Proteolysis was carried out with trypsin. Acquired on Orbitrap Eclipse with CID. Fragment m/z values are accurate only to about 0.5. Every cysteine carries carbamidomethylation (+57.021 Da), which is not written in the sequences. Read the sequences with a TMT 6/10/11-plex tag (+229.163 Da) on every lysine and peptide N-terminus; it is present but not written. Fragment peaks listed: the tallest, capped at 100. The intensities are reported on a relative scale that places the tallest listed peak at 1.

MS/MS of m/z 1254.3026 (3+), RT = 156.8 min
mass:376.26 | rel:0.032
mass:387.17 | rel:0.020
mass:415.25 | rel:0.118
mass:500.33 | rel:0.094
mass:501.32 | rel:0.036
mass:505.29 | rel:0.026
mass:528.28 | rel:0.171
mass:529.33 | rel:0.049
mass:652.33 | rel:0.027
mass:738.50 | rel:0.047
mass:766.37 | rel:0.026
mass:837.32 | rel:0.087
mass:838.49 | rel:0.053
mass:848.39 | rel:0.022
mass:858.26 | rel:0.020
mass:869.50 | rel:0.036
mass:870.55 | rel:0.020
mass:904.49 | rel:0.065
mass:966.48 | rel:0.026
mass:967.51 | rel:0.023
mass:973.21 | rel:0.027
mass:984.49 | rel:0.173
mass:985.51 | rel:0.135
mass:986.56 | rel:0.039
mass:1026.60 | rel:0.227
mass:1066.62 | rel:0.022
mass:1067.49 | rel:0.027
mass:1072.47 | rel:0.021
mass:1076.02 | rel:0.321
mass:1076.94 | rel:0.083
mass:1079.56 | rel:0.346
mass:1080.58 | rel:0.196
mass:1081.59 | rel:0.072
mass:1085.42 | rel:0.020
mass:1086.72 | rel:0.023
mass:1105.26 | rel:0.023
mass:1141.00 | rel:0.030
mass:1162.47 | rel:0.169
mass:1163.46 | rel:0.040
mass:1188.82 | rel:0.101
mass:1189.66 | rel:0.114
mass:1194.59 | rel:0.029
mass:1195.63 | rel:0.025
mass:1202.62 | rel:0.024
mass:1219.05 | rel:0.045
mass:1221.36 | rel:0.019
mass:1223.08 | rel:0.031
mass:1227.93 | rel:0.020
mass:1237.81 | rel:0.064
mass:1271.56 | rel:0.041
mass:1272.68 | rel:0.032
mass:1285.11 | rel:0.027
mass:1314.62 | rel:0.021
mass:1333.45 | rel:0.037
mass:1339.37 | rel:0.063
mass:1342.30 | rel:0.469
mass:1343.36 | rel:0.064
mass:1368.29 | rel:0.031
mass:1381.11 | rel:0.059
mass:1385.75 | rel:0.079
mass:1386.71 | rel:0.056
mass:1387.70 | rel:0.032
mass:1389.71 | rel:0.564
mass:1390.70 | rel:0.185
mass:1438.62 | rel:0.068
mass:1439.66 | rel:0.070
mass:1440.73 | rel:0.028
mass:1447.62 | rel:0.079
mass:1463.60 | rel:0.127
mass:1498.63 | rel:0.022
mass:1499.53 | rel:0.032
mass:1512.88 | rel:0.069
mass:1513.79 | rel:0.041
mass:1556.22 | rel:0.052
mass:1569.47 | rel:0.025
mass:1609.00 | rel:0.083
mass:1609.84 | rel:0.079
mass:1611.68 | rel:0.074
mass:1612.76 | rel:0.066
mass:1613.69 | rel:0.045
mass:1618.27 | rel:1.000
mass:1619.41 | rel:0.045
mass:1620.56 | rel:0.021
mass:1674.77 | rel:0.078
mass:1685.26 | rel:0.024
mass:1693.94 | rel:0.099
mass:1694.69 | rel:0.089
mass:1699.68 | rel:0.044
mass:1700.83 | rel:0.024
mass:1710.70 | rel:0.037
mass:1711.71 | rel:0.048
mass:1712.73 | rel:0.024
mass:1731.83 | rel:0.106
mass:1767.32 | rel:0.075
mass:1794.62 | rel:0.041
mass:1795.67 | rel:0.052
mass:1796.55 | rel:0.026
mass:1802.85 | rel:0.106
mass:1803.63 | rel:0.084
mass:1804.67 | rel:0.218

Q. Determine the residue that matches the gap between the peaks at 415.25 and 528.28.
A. gap=113.03; residue=leucine or isoleucine (L/I); residue mass=113.08

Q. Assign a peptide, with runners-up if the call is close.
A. ANIPIMDTGENPEVPFPRDMIDLEANFEK (prob. 0.99)

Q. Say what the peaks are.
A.
ion	m/z
y1	376.26
a2	387.17
b2	415.25
a3	500.33
y2	505.29
b3	528.28
b3 iso1	529.33
y3	652.33
b5	738.50
y4	766.37
y5	837.32
y5 iso1	838.49
b6	869.50
b6 iso1	870.55
b7	984.49
b7 iso1	985.51
b17++	1026.60
b8-H2O	1067.49
y16++	1076.02
y7	1079.56
y7 iso1	1080.58
b8	1085.42
b19++	1162.47
y18++	1188.82
y8	1194.59
y8 iso1	1195.63
b10	1271.56
b10 iso1	1272.68
b11	1385.75
b11 iso1	1386.71
y10	1438.62
y10 iso1	1439.66
b13	1611.68
b13 iso1	1612.76

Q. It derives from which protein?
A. V-type proton ATPase 116 kDa subunit a 1 (Atp6v0a1, Q9Z1G4), residues 75 to 103.